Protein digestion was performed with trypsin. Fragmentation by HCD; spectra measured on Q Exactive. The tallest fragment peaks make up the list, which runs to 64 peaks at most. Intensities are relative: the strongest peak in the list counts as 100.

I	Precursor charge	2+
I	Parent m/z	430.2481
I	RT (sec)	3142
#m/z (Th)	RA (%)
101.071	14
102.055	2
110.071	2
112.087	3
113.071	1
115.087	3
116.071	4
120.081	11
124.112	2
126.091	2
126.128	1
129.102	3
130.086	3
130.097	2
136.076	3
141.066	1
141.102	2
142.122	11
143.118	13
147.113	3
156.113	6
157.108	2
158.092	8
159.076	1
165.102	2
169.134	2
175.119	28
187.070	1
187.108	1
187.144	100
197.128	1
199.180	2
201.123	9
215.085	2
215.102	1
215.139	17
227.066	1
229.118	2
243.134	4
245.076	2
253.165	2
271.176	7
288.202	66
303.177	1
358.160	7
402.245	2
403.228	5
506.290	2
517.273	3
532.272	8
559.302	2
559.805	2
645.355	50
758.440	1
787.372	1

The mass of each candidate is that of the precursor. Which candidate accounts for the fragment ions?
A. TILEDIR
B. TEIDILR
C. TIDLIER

A, which is TILEDIR.

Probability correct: 0.99
Ion assignments: 102.055 is Imm-E | 112.087 is Imm-R-NH3 | 157.108 is y1-H2O | 158.092 is y1-NH3 | 175.119 is y1 | 187.144 is a2 | 197.128 is b2-H2O | 201.123 is int DI-CO | 215.139 is b2 | 227.066 is int ED-H2O | 229.118 is int DI | 243.134 is int LE | 245.076 is int ED | 271.176 is y2-NH3 | 288.202 is y2 | 358.160 is int LED | 403.228 is y3 | 532.272 is y4 | 645.355 is y5 | 758.440 is y6